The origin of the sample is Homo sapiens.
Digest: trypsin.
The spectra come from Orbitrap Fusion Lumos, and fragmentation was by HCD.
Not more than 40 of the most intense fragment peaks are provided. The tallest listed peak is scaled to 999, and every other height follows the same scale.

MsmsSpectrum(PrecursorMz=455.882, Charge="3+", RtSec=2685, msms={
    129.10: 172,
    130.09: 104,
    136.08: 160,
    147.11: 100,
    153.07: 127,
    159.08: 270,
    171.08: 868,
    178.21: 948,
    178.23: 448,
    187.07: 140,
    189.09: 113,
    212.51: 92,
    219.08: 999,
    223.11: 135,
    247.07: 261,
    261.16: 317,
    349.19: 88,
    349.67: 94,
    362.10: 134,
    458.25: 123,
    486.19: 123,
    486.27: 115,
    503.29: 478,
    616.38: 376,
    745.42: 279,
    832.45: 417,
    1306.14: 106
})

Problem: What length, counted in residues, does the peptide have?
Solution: The peptide is 11 residues long.

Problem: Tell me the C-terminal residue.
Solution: K, lysine.

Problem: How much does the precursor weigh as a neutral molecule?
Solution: Take the m/z, subtract 1.00728, multiply what remains by 3, and you get 1364.624 Da.

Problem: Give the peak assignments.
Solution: 129.10 (y1-H2O), 130.09 (y1-NH3), 147.11 (y1), 159.08 (internal-DA-CO), 171.08 (internal-TS-H2O), 187.07 (internal-DA), 189.09 (internal-TS), 219.08 (a2), 247.07 (b2), 261.16 (y2), 362.10 (b3), 458.25 (y7-H2O++), 486.27 (y3-NH3), 503.29 (y3), 616.38 (y4), 745.42 (y5), 832.45 (y6)

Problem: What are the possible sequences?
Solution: DMDATSELK[GG]NK, probability 99%

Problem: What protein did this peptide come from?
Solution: ER membrane protein complex subunit 5 (MMGT1, Q8N4V1), residues 69 to 79.

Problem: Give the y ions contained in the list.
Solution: y1, y2, y3, y4, y5 and y6.

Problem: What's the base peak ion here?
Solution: For m/z 219.08, the assignment is a2: the first 2 residues (DM), charge 1+, minus CO.

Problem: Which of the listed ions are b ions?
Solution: b2 and b3.